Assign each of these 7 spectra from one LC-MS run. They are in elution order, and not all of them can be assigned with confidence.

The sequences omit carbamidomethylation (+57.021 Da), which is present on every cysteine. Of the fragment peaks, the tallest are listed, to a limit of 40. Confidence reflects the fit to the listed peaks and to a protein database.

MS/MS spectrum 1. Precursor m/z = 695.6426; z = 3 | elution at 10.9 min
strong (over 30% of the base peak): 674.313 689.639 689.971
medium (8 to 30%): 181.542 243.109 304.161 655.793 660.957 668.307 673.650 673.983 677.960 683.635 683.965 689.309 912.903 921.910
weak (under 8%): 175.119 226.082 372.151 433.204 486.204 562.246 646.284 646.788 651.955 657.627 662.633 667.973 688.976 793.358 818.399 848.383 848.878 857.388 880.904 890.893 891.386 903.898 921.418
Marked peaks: 175.12 [y1 +R]; 304.16 [y2 +E]; 433.20 [y3 +E]; 562.25 [y4 +E]; 818.40 [y6 +KQ]; 486.20 [y7 2+ +E[Cation:Al]]; 655.79 [y10 2+ +PLE]; 793.36 [y12 2+ +M[Oxidation]K]; 857.39 [y13 2+ +Q]; 921.91 [y14 2+ +E]; 657.63 [y15 3+ +Q]; 243.11 [b2 +NQ]; 372.15 [b3 +E]; 891.39 [b14 2+]; 646.79 [y10-H2O 2+]; 848.38 [y13-H2O 2+]; 848.88 [y13-NH3 2+]; 912.90 [y14-H2O 2+]; 226.08 [b2-NH3]; 689.31 [b11-H2O 2+]; 674.31 [prec-CH4SO 3+]; 689.64 [prec-H2O 3+]; 689.97 [prec-NH3 3+]
Proposed sequence: NQEQM[Oxidation]KPLEEKQEEER, carrying an aluminium ion in place of three protons (+23.958 Da) at an undetermined site (0.90)
Source protein: 26S proteasome regulatory subunit 4 (PSMC1, P62191)

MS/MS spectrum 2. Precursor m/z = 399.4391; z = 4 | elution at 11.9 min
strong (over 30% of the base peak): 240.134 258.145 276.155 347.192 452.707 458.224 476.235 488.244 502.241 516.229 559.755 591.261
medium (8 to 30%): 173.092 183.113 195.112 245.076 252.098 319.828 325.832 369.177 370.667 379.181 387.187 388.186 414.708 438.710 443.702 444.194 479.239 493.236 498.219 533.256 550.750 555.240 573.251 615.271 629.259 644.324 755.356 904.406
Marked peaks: 276.16 [y2 +EK]; 347.19 [y3 +A]; 476.24 [y4 +E]; 591.26 [y5 +D]; 258.15 [b2 +KE]; 387.19 [b3 +E]; 516.23 [b4 +E]; 644.32 [b5 +K]; 388.19 [b6 2+ +M]; 904.41 [b7 +E]; 452.71 [b7 2+]; 502.24 [b8 2+ +V]; 559.76 [b9 2+ +D]; 458.22 [y4-H2O]; 573.25 [y5-H2O]; 240.13 [b2-H2O]; 369.18 [b3-H2O]; 498.22 [b4-H2O]; 379.18 [b6-H2O 2+]; 443.70 [b7-H2O 2+]; 444.19 [b7-NH3 2+]; 493.24 [b8-H2O 2+]; 550.75 [b9-H2O 2+]; 615.27 [b10-H2O 2+]; 245.08 [internal DE]
Proposed sequence: KEEEKMEVDEAEK selected as M+1 (0.99)
Elemental formula: C65H108N16O28S
Bonds covered: 10 of 12
Source protein: 26S proteasome non-ATPase regulatory subunit 1 (PSMD1, Q99460)

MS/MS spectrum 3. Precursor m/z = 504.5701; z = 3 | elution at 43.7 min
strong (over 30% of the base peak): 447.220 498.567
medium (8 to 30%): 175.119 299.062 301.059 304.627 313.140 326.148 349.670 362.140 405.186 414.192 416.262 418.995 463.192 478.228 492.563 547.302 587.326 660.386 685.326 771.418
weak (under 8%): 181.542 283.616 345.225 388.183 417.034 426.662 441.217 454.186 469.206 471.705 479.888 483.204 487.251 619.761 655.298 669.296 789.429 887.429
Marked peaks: 175.12 [y1 +R]; 345.23 [y3 +AV]; 416.26 [y4 +A]; 547.30 [y5 +M]; 660.39 [y6 +L]; 471.71 [y8 2+ +DE[Cation:Ca]]; 447.22 [y12 3+]; 685.33 [b7]; 426.66 [b8 2+ +E[Cation:Ca]]; 483.20 [b9 2+ +L]; 619.76 [b12 2+ +MAA]; 669.30 [b13 2+ +V]; 405.19 [y7-H2O 2+]; 463.19 [y8-NH3 2+]; 498.57 [prec-H2O 3+]
Proposed sequence: GDAAVRDELMAAVR, carrying a calcium ion in place of two protons (+37.947 Da) at an undetermined site (0.90)
Source protein: 26S proteasome non-ATPase regulatory subunit 6 (PSMD6, Q15008)

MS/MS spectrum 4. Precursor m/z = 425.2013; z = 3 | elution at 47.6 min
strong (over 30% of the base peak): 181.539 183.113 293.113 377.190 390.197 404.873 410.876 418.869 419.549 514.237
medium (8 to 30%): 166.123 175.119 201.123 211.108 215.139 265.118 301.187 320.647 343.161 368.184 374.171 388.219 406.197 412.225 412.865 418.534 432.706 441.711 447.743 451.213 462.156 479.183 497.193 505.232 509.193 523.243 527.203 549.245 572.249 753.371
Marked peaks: 301.19 [y3 +PGK]; 388.22 [y4 +S]; 527.20 [y5 +D[Cation:Al]]; 320.65 [y6 2+ +L]; 753.37 [y7 +L]; 377.19 [y7 2+]; 441.71 [y8 2+ +E]; 523.24 [y9 2+ +Y]; 509.19 [y5-H2O]; 368.18 [y7-H2O 2+]; 432.71 [y8-H2O 2+]; 514.24 [y9-H2O 2+]; 211.11 [b2-H2O]; 374.17 [b3-H2O]; 201.12 [a2]; 406.20 [internal YEL]
Proposed sequence: EVYELLDSPGK plus an aluminium ion in place of three protons (+23.958 Da), site not determined (0.90)
Source protein: Bifunctional phosphoribosylaminoimidazole carboxylase/phosphoribosylaminoimidazole succinocarboxamide synthetase (PAICS, P22234)

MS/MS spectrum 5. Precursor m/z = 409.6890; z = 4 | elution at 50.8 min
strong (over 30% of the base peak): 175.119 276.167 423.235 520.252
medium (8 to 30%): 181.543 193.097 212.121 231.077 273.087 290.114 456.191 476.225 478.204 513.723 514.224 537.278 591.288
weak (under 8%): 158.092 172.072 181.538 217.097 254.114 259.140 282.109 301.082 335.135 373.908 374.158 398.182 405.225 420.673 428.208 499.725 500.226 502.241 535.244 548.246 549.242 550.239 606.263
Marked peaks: 175.12 [y1 +R]; 276.17 [y2 +T]; 423.24 [y3 +F]; 212.12 [y3 2+]; 537.28 [y4 +N]; 172.07 [b2 +NG]; 335.14 [b3 +Y]; 158.09 [y1-NH3]; 259.14 [y2-NH3]; 405.23 [y3-H2O]; 520.25 [y4-NH3]; 591.29 [y5-NH3]
Proposed sequence: NGYELSPTAAANFTR with an aluminium ion in place of three protons (+23.958 Da) (unlocalised) (0.40)

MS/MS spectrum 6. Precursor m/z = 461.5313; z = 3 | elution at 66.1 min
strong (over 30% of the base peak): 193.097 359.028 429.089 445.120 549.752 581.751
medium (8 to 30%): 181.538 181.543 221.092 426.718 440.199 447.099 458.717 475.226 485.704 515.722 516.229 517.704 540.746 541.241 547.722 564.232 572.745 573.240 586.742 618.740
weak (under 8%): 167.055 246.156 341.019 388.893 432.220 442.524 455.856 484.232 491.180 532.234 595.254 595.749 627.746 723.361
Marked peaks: no ion series assigned
Proposed sequence: unassigned

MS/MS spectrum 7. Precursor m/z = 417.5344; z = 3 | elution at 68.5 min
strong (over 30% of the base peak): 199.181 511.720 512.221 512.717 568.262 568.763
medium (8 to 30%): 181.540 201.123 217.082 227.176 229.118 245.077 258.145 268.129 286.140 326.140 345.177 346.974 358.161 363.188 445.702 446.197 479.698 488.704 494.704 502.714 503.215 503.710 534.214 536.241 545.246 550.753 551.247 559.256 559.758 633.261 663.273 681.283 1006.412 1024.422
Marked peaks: 534.21 [y4]; 681.28 [y5 +F]; 1024.42 [y8 +DEV]; 512.72 [y8 2+]; 227.18 [b2 +LL]; 663.27 [y5-H2O]; 446.20 [y7-H2O 2+]; 1006.41 [y8-H2O]; 503.71 [y8-H2O 2+]; 199.18 [a2]; 358.16 [internal LDE]
Proposed sequence: LLDEVFFSEK plus an aluminium ion in place of three protons (+23.958 Da), site not determined (0.40)

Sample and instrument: The specimen is from Homo sapiens. In situ photo-crosslinking (SDA, UV) of HCT116 cells with a tagged proteasome subunit, followed by pull-down and crosslinking mass spectrometry to map proteasome interactions. These runs are size-exclusion fractions of enriched crosslinked peptides from the 26S proteasome, measured with a BoxCar method. Conditions of this sample: treatment: in situ SDA crosslinking with UV; fraction: SEC fraction 10. The peptides result from digestion with trypsin. Data acquired on Orbitrap Eclipse.